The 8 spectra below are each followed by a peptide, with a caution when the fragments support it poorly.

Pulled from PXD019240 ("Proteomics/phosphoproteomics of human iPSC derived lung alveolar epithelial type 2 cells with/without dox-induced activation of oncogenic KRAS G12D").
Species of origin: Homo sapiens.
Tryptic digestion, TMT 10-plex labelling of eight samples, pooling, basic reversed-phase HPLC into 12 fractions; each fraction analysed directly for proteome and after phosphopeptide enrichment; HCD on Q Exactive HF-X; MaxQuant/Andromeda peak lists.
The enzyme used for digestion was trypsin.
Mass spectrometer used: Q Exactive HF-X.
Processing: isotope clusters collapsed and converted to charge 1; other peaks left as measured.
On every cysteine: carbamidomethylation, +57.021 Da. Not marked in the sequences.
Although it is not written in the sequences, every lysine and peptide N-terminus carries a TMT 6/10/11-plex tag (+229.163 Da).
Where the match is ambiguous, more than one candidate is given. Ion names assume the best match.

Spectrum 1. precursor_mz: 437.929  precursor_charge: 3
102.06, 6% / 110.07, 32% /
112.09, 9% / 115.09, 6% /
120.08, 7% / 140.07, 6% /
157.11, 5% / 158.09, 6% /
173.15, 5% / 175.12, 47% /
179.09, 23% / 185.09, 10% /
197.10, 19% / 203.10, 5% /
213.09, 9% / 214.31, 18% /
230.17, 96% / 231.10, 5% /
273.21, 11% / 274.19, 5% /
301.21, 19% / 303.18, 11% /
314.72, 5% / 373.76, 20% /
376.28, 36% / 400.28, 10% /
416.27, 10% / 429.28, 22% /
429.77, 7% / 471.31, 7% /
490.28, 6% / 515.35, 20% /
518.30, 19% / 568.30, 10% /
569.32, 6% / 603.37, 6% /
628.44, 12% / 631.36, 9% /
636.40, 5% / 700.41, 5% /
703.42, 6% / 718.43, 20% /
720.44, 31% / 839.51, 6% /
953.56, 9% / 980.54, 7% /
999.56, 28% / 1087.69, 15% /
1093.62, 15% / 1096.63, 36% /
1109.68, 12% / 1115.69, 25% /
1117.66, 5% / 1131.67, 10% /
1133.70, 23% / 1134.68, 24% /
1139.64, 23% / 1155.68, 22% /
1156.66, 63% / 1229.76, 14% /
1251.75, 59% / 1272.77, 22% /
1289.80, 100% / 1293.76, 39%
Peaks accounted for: no assignments
Candidates, best first: unassigned
Precursor neutral mass: 1310.765 Da

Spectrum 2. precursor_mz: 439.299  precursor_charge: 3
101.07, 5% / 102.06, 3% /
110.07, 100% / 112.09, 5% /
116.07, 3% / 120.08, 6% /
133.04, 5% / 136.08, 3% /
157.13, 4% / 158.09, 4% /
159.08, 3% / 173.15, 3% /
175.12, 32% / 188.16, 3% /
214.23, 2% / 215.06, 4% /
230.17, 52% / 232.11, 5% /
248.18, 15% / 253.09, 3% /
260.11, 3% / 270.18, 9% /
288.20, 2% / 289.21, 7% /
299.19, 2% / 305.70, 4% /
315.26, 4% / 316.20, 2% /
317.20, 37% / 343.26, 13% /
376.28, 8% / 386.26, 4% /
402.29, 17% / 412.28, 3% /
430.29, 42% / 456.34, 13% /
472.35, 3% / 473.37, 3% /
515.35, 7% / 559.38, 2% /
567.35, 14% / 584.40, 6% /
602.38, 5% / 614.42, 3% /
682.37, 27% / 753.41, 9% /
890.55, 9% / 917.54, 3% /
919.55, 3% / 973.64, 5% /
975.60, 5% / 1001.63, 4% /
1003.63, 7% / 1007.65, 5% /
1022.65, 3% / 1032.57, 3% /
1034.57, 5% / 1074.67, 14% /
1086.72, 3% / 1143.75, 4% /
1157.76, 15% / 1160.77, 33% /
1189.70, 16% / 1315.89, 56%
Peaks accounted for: y1 +R at 175.12, y6 at 973.64, b1 +L at 343.26, b2 +L at 456.34, b3 +Q at 584.40, y1-NH3 at 158.09, y2-NH3 at 515.35, y3-NH3 at 602.38, a1 at 315.26, precursor at 1315.89, imm. Q at 101.07, imm. R-NH3 at 112.09, whole tag at 230.17
Candidates, best first: {"LLQLSKR": "30%"}
Precursor neutral mass: 1314.875 Da

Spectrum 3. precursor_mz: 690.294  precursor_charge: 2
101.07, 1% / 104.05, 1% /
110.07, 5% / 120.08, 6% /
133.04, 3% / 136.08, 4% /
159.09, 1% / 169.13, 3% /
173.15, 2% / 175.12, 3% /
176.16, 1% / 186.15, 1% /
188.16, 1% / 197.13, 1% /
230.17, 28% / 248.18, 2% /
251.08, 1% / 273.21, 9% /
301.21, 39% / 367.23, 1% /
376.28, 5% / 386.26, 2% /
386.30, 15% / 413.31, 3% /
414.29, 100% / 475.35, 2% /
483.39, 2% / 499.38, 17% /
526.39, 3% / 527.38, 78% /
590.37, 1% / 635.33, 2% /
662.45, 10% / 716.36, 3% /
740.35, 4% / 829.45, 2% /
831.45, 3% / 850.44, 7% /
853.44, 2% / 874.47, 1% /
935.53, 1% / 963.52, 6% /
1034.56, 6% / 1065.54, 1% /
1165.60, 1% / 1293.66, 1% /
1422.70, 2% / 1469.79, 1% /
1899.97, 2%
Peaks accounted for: no assignments
Candidates, best first: no confident match
Precursor neutral mass: 1378.573 Da

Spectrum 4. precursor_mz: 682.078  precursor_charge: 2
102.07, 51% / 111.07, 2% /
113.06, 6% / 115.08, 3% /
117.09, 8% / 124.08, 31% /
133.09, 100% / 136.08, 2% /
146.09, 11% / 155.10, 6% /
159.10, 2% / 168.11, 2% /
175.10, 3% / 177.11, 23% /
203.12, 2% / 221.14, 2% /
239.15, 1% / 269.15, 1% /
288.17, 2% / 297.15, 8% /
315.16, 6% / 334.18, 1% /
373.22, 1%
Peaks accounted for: no assignments
Candidates, best first: unidentified
Precursor neutral mass: 1362.141 Da

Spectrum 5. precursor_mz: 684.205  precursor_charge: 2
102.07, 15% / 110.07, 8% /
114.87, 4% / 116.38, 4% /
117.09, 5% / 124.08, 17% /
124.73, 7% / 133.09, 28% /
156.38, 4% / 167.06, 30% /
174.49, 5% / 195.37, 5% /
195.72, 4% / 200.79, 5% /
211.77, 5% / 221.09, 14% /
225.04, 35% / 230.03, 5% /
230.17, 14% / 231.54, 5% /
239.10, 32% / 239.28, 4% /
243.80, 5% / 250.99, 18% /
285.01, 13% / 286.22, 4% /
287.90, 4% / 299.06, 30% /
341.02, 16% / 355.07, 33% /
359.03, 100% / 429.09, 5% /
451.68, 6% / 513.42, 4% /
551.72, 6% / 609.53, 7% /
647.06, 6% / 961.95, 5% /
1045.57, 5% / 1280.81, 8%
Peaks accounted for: no assignments
Candidates, best first: no confident match
Precursor neutral mass: 1366.395 Da

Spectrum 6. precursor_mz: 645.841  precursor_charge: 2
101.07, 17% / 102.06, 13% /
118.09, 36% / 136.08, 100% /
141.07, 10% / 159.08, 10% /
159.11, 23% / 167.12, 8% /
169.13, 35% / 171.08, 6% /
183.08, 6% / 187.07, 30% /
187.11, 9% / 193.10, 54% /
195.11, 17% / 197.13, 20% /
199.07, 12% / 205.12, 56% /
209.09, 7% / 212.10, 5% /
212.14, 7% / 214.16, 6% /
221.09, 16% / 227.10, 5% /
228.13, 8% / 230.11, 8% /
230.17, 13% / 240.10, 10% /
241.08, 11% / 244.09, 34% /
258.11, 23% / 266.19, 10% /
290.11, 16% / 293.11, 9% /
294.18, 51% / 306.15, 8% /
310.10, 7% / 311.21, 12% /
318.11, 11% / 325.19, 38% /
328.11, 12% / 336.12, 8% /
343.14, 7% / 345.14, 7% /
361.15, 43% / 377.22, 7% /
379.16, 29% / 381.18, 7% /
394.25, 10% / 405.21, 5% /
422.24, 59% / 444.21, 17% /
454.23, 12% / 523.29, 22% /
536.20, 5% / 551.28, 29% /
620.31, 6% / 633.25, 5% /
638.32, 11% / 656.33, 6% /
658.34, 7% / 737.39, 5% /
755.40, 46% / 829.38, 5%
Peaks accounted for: no assignments
Candidates, best first: no peptide assigned
Precursor neutral mass: 1289.667 Da

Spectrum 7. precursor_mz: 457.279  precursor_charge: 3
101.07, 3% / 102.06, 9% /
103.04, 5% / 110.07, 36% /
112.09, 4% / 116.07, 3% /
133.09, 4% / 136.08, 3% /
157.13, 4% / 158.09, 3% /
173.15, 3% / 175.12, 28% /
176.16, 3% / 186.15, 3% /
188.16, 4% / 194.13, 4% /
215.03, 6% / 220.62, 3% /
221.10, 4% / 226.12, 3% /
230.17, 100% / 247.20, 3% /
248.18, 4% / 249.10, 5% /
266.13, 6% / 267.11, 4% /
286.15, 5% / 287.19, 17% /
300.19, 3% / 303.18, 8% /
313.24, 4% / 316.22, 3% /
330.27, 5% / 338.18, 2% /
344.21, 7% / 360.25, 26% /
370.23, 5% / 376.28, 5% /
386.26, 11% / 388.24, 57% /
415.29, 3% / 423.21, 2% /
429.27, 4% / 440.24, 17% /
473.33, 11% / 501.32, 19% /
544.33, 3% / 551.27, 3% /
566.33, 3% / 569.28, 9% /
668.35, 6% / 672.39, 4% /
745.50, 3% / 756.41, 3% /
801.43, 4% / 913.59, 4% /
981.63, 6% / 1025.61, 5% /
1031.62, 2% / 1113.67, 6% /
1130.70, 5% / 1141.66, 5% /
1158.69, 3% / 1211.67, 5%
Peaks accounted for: no assignments
Candidates, best first: no peptide assigned
Precursor neutral mass: 1368.815 Da

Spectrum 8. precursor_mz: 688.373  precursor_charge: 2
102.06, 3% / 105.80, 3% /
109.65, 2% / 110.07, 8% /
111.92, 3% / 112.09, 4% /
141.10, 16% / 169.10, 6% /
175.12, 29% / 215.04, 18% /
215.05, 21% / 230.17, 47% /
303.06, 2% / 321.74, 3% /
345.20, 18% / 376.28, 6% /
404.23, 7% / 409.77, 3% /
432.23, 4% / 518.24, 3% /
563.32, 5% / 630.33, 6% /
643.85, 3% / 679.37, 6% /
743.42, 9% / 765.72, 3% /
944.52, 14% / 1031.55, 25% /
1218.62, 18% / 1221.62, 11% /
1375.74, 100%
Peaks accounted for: y1 +R at 175.12, y9 at 944.52, y10 +S at 1031.55, b1 +D at 345.20, b2 +S at 432.23, b4 +PT at 630.33, b5 +L at 743.42, a2 at 404.23, precursor-H2O^2 at 679.37, precursor at 1375.74, imm. R-NH3 at 112.09, whole tag at 230.17
Candidates, best first: {"DSPTLSNSGIR": "85%"}
PTMs: only the fixed ones
Molecular formula: C54[13C]4H99N16[15N]O21
Bonds covered: 5 of 10
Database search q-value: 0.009
Taxon: Homo sapiens
Precursor neutral mass: 1374.731 Da